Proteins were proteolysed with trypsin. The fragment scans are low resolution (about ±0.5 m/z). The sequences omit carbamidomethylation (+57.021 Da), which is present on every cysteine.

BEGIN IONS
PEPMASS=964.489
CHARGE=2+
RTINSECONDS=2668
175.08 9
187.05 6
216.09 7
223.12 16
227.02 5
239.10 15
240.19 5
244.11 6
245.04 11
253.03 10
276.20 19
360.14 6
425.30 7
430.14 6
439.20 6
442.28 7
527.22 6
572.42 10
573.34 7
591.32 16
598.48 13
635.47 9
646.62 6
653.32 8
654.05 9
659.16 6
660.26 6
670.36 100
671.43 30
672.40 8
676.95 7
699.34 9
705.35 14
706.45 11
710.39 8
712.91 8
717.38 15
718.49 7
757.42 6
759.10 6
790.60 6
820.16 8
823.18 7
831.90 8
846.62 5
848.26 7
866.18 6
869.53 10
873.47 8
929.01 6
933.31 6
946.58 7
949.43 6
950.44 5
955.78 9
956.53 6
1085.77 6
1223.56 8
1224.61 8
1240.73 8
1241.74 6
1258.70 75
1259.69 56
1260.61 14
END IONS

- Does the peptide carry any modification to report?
  No, nothing to report.

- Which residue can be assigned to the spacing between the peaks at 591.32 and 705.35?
  A gap of 114.03 fits asparagine (N), residue mass 114.04.

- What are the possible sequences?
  {"VRGELDPVLEDNSVETR": "99%"}

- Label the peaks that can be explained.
  670.36: b6
1258.70: y11
1259.69: y11+i
671.43: b6+i
276.20: y2
591.32: y5
239.10: b2-NH3
705.35: y6
572.42: y10-H2O²⁺
955.78: prec-H2O²⁺
175.08: y1
653.32: b6-NH3
1223.56: b11
1224.61: b11+i
1240.73: y11-H2O
442.28: b4
425.30: b4-NH3
1241.74: y11-H2O+i
949.43: y8

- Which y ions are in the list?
  y1, y2, y5, y6, y8 and y11.

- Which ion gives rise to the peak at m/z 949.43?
  Assignment for m/z 949.43: y8, i.e. the last 8 residues (EDNSVETR), charge 1+.

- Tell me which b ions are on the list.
  b4, b6 and b11.

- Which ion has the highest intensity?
  m/z 670.36 is identified as b6, representing the first 6 residues (VRGELD), charge 1+.